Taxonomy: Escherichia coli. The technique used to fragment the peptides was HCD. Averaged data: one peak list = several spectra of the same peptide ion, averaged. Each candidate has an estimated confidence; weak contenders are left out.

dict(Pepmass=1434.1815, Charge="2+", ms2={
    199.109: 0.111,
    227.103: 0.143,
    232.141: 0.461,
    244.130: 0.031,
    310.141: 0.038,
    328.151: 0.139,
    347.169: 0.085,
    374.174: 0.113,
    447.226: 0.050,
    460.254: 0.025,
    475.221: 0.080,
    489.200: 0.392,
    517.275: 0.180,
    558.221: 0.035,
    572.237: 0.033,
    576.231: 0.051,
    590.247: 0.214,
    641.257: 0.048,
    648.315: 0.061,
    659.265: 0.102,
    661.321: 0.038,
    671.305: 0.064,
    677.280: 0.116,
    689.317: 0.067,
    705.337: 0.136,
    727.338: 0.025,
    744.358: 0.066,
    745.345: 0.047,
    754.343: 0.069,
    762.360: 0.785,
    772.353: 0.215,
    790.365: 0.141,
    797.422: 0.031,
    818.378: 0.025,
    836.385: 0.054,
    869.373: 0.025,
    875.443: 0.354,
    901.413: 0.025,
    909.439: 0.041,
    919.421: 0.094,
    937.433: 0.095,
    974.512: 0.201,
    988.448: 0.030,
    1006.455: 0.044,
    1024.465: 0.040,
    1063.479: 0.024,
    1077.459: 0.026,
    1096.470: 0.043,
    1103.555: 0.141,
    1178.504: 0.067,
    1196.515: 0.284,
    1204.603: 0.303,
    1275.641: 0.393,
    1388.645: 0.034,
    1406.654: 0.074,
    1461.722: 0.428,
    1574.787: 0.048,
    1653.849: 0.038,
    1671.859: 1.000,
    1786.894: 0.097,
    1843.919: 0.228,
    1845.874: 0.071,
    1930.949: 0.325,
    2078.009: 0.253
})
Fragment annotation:
- b(2), 199.109
- internal-PE, 227.103
- y(2), 232.141
- b(3)-H2O, 310.141
- b(3), 328.151
- y(3), 347.169
- internal-PEF, 374.174
- a(4), 447.226
- y(4), 460.254
- b(4), 475.221
- internal-PEFD, 489.200
- y(5), 517.275
- b(5)-H2O, 572.237
- internal-PEFDS, 576.231
- b(5), 590.247
- y(6), 648.315
- b(6)-H2O, 659.265
- b(6), 677.280
- internal-PEFDSL, 689.317
- y(7), 705.337
- y(8), 762.360
- b(7)-H2O, 772.353
- b(7), 790.365
- y(9), 875.443
- a(8), 909.439
- b(8)-H2O, 919.421
- b(8), 937.433
- y(10), 974.512
- b(9)-H2O, 1006.455
- b(9), 1024.465
- b(10)-H2O, 1063.479
- y(11), 1103.555
- b(11)-H2O, 1178.504
- b(11), 1196.515
- y(12), 1204.603
- y(13), 1275.641
- b(13)-H2O, 1388.645
- b(13), 1406.654
- y(14), 1461.722
- y(16)-H2O, 1653.849
- y(16), 1671.859
- y(17), 1786.894
- y(18), 1843.919
- y(19), 1930.949
- y(20), 2078.009
Best hit: TPEFDSLFSGDPIWATEVIGGMGLDGR
How sure: 99%
Other candidates: none found
Mods: none
Formula: C128H191N31O42S
Calculated monoisotopic mass: 2866.3484 Da
Protein's organism: Escherichia coli
Order not fixed by the main ion series: T1-P2, P12-I13, G26-R27